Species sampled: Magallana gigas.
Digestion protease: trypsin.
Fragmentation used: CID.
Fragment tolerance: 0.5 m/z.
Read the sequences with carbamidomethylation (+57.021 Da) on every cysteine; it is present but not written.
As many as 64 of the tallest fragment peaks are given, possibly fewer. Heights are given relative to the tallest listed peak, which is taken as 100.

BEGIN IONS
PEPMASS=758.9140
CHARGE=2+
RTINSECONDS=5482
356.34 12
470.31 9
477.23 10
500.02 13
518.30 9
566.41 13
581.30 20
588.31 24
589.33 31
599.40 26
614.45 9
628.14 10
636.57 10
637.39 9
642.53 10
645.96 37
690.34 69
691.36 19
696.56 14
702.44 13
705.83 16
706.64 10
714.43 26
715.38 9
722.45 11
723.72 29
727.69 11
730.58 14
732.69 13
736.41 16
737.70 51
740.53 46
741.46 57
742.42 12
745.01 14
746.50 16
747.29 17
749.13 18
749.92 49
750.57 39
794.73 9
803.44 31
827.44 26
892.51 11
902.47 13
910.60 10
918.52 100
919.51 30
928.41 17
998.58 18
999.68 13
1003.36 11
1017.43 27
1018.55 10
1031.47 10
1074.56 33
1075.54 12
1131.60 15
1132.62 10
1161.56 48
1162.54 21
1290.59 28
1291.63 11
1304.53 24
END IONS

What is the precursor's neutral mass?
1515.813 Da, calculated as (m/z − 1.00728) × 2.

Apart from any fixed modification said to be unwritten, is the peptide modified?
No reportable modification.

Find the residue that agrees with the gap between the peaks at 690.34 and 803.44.
The two peaks differ by 113.10; this matches leucine or isoleucine (L/I), residue mass 113.08.

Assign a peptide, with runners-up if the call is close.
LLESGVDITNTLNK, 0.99

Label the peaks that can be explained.
b6-H2O or y11++ 581.30, y5 589.33, b6 599.40, y12++ 645.96, y6 690.34, y6 13C 691.36, y13++ 702.44, b7 714.43, b7 13C 715.38, parent-H2O++ 749.92, y7 803.44, b8 827.44, y8 918.52, y8 13C 919.51, b9 928.41, y9 1017.43, y9 13C 1018.55, y10 1074.56, y10 13C 1075.54, y11 1161.56, y11 13C 1162.54, y12 1290.59, y12 13C 1291.63